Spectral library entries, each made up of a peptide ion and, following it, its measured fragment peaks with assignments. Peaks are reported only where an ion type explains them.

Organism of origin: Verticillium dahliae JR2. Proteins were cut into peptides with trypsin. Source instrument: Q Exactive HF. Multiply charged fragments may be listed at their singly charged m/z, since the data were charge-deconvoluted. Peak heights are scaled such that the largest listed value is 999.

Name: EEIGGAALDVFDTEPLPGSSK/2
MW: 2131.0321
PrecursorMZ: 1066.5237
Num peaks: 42
186.09 24 int GGA
231.10 56 a2
234.14 34 y2
241.08 49 b2-H2O
257.12 62 int GGAA
259.09 211 b2
299.17 25 int IGGA
300.15 25 int EIG
321.18 39 y3
354.17 36 b3-H2O
372.18 27 b3
378.20 40 y4
411.19 39 b4-H2O
457.24 116 y5-H2O
468.21 134 b5-H2O
475.25 999 y5
539.25 154 b6-H2O
557.26 53 b6
588.33 26 y6
600.30 32 a7
610.28 117 b7-H2O
628.29 113 b7
685.39 486 y7
723.37 25 b8-H2O
741.38 35 b8
796.42 40 y8-H2O
814.43 68 y8
838.40 27 b9-H2O
856.40 33 b9
915.48 148 y9
937.46 29 b10-H2O
1030.51 174 y10
1159.56 28 y11-H2O
1177.57 325 y11
1276.64 158 y12
1373.66 30 y13-H2O
1391.67 325 y13
1504.75 215 y14
1575.79 211 y15
1646.83 50 y16
1703.85 55 y17
1760.87 103 y18
Match probability: 99%

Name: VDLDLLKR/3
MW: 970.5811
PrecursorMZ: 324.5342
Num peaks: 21
72.08 851 V immonium
84.08 175 K-NH3 immonium
86.10 405 L/I immonium
88.04 45 D immonium
175.12 299 y1
187.11 63 a2
201.12 999 int DL-CO
215.10 25 b2
229.12 247 int DL
242.19 14 int LK
265.19 88 y4^2
286.19 32 y2-NH3
303.21 138 y2
344.15 149 int DLD
416.30 245 y3
529.38 306 y4
627.38 27 y5-NH3
644.41 772 y5
757.49 175 y6
854.50 63 y7-H2O
872.52 216 y7
Match probability: 99%

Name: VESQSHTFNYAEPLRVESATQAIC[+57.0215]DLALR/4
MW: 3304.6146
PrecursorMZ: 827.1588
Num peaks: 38
229.12 70 b2
230.11 31 int TQ
276.07 34 int C[+57.0215]D
288.20 57 y2
359.24 98 y3
472.32 205 y4
521.28 31 y9-H2O^2
587.35 216 y5
597.26 44 b10^2
632.78 31 b11^2
668.30 26 b6
747.38 999 y6
769.35 34 b7
860.47 453 y7
931.51 407 y8
1030.46 99 b9
1042.53 29 y9-NH3
1059.55 177 y9
1064.52 45 b19-H2O^2
1124.04 72 b20^2
1165.52 83 a10
1188.08 61 b21^2
1193.53 67 b10
1264.57 36 b11
1393.60 91 b12
1759.83 32 b15
1913.03 259 y17
1987.95 100 b17
2042.05 90 y18
2074.99 98 b18
2113.11 90 y19
2129.01 73 b19-NH3
2146.02 269 b19
2229.06 201 b20-H2O
2357.13 62 b21-H2O
2428.15 61 b22-H2O
2446.16 323 b22
3077.49 51 y27
Match probability: 99%

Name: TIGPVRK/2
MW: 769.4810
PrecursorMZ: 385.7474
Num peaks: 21
70.07 96 P immonium
72.08 36 V immonium
74.06 36 a1
84.08 45 K-NH3 immonium
86.10 125 L/I immonium
127.09 14 int GP-CO
129.10 76 y1-H2O
143.12 69 int IG-CO
147.11 19 y1
155.08 17 int GP
171.11 31 int IG
187.14 999 a2
215.14 109 b2
244.17 17 a3
250.17 37 y4^2
303.22 16 y2
335.22 30 y6^2
410.25 21 int GPVR
499.34 111 y4
539.33 29 y5-NH3
556.36 733 y5
Match probability: 98%

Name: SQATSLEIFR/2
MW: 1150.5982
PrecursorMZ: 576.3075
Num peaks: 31
84.04 25 E-H2O immonium
86.10 143 L/I immonium
101.07 26 Q immonium
120.08 244 F immonium
155.08 15 int AT-H2O
158.09 21 y1-NH3
173.09 45 int AT
173.13 28 int SL-CO
175.12 187 y1
188.10 48 a2
198.09 54 b2-H2O
199.07 102 b2-NH3
201.12 49 int SL
216.10 920 b2
269.13 17 b3-H2O
270.11 56 b3-NH3
287.13 216 b3
305.16 18 y2-NH3
322.19 72 y2
330.17 13 int SLE
431.22 16 int TSLE
435.27 128 y3
523.78 19 y9-H2O^2
564.31 165 y4
677.40 156 y5
764.43 369 y6
865.48 513 y7
918.51 97 y8-H2O
919.49 41 y8-NH3
936.52 999 y8
1047.54 28 y9-NH3
Match probability: 99%

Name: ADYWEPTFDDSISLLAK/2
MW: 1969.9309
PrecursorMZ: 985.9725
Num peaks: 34
136.08 362 Y immonium
147.11 22 y1
159.09 300 W immonium
171.11 19 int PT-CO
187.07 20 b2
199.11 23 int PT
218.15 50 y2
279.10 20 int DY
288.13 25 int WE-CO
316.13 115 int WE
331.23 53 y3
350.14 297 b3
444.32 34 y4
461.21 66 int PTFD
465.17 29 int DYW
508.22 106 a4
518.20 19 b4-H2O
531.35 118 y5
536.21 153 b4
576.23 93 int PTFDD
637.26 39 a5
644.43 19 y6
647.25 23 b5-H2O
663.26 28 int PTFDDS
665.26 167 b5
731.47 83 y7
961.52 89 y9
1108.59 84 y10
1209.64 60 y11
1288.68 35 y12-H2O
1289.66 18 y12-NH3
1306.69 999 y12
1417.72 68 y13-H2O
1435.73 130 y13
Match probability: 99%